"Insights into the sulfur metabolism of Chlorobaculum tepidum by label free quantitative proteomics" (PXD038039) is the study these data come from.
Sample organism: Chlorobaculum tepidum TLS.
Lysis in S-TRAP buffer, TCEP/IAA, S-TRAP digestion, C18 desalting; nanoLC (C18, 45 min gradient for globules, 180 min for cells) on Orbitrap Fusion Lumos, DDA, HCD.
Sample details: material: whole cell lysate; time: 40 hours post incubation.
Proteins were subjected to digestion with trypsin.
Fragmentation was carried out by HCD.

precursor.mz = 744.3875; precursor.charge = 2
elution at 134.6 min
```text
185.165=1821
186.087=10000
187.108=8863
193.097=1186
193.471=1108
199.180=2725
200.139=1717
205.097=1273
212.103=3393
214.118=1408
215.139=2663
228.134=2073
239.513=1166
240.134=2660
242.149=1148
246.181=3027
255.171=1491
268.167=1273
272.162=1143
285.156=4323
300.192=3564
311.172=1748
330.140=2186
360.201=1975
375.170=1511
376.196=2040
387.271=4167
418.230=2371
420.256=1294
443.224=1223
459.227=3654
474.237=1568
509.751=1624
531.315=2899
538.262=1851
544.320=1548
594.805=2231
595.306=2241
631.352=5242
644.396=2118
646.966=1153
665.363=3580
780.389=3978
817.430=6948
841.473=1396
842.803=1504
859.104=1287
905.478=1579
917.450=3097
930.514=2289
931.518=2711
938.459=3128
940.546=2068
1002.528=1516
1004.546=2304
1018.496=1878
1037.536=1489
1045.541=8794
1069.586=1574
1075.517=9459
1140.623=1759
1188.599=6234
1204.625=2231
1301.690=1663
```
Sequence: SAGNIDLWSAIGQR, strong, 90%
PTMs: none; Elemental formula: C64H102N20O21; Monoisotopic mass: 1486.7528 Da; Matched intensity: 20%; Backbone bonds with an ion: 7 of 13; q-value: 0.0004; Protein match: Nitroreductase domain-containing protein (CT0814, Q8KE76); Position in protein: 57-70; Species: Chlorobaculum tepidum; Measured neutral mass: 1486.760 Da; Order not shown by the fragments: S1-N4, A10-I11, G12-R14
Fragment annotation:
330.140	b4
360.201	y3
443.224	b5
544.320	y5
631.352	y6
817.430	y7
930.514	y8
931.518	y8 13C
1045.541	y9
1140.623	y10-H2O
Probably mixed in: ANVAEVM[Oxidation]NIIGDVK, 2+, precursor 744.89. Ions: b2 186.087, y2 246.181, b3 285.156, y4 418.230, y5 531.315, y6 644.396, y8 905.478, y9 1004.546, y11 1204.625